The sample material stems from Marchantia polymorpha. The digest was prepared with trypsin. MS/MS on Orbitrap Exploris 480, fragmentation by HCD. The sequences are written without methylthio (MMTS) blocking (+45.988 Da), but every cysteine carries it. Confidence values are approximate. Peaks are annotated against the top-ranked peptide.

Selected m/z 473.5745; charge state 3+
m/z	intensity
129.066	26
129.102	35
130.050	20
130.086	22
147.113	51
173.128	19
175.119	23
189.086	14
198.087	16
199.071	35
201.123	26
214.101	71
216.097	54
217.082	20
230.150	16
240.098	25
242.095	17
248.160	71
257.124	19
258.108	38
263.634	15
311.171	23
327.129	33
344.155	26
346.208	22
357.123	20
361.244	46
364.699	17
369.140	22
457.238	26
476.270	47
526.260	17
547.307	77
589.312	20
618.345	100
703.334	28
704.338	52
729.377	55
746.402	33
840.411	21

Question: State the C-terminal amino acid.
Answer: K = lysine.

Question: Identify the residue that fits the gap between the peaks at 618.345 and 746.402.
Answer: Subtraction gives 128.057, which matches the residue mass of glutamine (Q) (128.059).

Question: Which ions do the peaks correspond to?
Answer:
147.113  y1+
248.160  y2+
361.244  y3+
476.270  y4+
547.307  y5+
618.345  y6+
746.402  y7+
201.123  b2+
457.238  b4+
129.102  y1-H2O+
130.086  y1-NH3+
230.150  y2-H2O+
729.377  y7-NH3+
364.699  y7-H2O++
311.171  b3-H2O+
526.260  b5-H2O+
173.128  a2+
189.086  int. SE-CO
198.087  int. SQ-H2O
199.071  int. SE-H2O
216.097  int. SQ
217.082  int. SE
240.098  int. EQ-H2O
257.124  int. QQ
258.108  int. EQ
344.155  int. SQQ

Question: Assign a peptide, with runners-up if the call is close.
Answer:
* ISQQSEQAADLTK, 0.99

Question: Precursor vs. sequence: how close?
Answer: The deviation from the calculated m/z of 473.5756 is -2.3 ppm.

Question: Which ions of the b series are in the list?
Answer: b2 and b4.